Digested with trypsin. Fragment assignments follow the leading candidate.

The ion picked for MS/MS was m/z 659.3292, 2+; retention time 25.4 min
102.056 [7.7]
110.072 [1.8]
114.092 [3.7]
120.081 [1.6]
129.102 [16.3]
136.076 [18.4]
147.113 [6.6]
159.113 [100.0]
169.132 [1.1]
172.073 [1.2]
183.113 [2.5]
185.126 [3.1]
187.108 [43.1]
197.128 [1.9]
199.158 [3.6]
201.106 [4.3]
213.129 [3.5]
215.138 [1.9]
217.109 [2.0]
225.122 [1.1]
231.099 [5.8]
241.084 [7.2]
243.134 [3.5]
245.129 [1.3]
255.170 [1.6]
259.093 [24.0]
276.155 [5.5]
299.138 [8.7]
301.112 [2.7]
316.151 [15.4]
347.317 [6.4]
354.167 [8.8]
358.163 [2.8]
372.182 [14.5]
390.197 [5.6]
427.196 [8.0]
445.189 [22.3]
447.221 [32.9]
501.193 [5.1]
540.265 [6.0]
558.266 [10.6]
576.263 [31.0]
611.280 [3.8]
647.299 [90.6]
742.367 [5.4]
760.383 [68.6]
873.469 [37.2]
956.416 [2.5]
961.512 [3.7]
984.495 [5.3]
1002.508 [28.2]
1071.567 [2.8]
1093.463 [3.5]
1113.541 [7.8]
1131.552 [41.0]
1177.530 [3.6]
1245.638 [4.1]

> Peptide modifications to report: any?
Modifications to report: none.

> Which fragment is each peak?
{"y1 +K": 147.113, "y2 +E": 276.155, "y3 +N": 390.197, "y4 +G": 447.221, "y5 +E": 576.263, "y6 +A": 647.299, "y7 +I": 760.383, "y8 +L": 873.469, "y9 +E": 1002.508, "y10 +E": 1131.552, "b2 +SV": 187.108, "b3 +E": 316.151, "b4 +E": 445.189, "y1-H2O": 129.102, "y7-H2O": 742.367, "y9-H2O": 984.495, "y10-H2O": 1113.541, "b5-H2O": 540.265, "a2": 159.113, "int(GN)": 172.073, "int(IA)": 185.126, "int(EL-CO)": 215.138, "int(EL-H2O)": 225.122, "int(EE-CO)": 231.099, "int(EL)": 243.134, "int(EE)": 259.093, "int(EGN)": 301.112, "int(VEE)": 358.163, "Imm-E": 102.056}

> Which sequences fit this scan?
SVEELIAEGNEK
Assignment confidence: very high, 99%

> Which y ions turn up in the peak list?
y1, y2, y3, y4, y5, y6, y7, y8, y9 and y10.

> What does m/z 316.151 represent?
m/z 316.151 is b3: the first 3 residues (SVE), charge 1+.

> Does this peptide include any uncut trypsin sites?
No site was missed.